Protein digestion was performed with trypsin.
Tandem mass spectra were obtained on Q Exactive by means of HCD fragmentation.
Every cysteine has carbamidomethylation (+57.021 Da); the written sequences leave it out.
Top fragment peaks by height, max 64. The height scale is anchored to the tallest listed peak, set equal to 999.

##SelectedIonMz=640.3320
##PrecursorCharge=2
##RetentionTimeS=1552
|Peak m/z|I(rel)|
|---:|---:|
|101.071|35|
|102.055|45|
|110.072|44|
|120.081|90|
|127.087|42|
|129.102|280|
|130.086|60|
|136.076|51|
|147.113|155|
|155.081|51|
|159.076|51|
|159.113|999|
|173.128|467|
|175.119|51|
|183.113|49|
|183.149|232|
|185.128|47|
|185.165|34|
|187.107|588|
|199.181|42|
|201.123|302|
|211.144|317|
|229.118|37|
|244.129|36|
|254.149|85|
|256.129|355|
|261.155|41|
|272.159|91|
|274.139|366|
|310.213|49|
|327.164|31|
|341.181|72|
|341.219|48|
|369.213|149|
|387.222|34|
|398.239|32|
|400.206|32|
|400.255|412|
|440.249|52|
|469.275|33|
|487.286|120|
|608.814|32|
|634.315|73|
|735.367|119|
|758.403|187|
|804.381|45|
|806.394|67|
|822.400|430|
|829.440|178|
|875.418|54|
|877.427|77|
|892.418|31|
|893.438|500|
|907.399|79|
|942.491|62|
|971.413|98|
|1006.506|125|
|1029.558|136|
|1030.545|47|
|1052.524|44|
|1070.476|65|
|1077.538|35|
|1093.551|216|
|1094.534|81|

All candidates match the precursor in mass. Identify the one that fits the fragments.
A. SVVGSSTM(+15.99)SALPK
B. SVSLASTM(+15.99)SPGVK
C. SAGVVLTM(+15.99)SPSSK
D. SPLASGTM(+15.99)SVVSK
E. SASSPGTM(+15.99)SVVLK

Choice B (SVSLASTM(+15.99)SPGVK). Matching b and y ions: 3 for A, 11 for B, 2 for C, 2 for D and 2 for E.

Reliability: secure
Ion assignments: 147.11 -> y1, 400.26 -> y4, 487.29 -> y5, 634.32 -> y6, 735.37 -> y7, 822.40 -> y8, 893.44 -> y9, 1093.55 -> y11, 187.11 -> b2, 274.14 -> b3, 387.22 -> b4, 129.10 -> y1-18, 130.09 -> y1-17, 469.28 -> y5-18, 758.40 -> y8-64, 804.38 -> y8-18, 829.44 -> y9-64, 875.42 -> y9-18, 1029.56 -> y11-64, 256.13 -> b3-18, 369.21 -> b4-18, 440.25 -> b5-18, 159.11 -> a2, 127.09 -> int PG-28, 155.08 -> int PG, 159.08 -> int AS, 173.13 -> int SL-28, 183.11 -> int SL-18, 185.13 -> int LA, 201.12 -> int SL, 254.15 -> int PGV, 272.16 -> int SLA, 341.18 -> int SPGV